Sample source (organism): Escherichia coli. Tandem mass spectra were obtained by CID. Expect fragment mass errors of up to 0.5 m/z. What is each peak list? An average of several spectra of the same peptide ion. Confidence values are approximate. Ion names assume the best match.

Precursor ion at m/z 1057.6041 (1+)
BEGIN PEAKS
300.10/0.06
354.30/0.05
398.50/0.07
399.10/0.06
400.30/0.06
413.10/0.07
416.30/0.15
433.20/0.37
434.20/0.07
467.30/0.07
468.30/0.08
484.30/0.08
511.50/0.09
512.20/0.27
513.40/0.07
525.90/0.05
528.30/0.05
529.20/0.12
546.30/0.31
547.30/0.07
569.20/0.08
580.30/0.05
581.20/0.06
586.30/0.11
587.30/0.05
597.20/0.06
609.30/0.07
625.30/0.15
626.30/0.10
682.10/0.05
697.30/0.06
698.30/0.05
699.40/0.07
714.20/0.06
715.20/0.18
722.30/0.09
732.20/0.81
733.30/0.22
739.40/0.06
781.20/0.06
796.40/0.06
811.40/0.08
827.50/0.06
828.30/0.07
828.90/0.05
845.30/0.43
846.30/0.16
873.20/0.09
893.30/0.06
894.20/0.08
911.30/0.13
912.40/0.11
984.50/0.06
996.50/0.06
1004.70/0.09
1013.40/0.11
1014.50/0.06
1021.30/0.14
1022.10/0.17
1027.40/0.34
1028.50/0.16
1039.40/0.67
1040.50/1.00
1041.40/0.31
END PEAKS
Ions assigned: 433.20 -> y4 | 434.20 -> y4 M+1 | 484.30 -> a4 | 512.20 -> b4 | 529.20 -> y5-NH3 | 546.30 -> y5 | 547.30 -> y5 M+1 | 625.30 -> b5 | 715.20 -> y6-NH3 | 732.20 -> y6 | 733.30 -> y6 M+1 | 845.30 -> y7 | 846.30 -> y7 M+1 | 911.30 -> b8 | 1039.40 -> p-H2O | 1040.50 -> p-NH3
Call: LVIWINGDK
Match probability: 0.99
Mods: none; Share of listed intensity explained: 55%; Cleavages seen: 5 of 8; Protein: Maltose/maltodextrin-binding periplasmic protein (malE, P0AEX9); Species: Escherichia coli; Residues the ladder does not order: L1-V2, N6-D8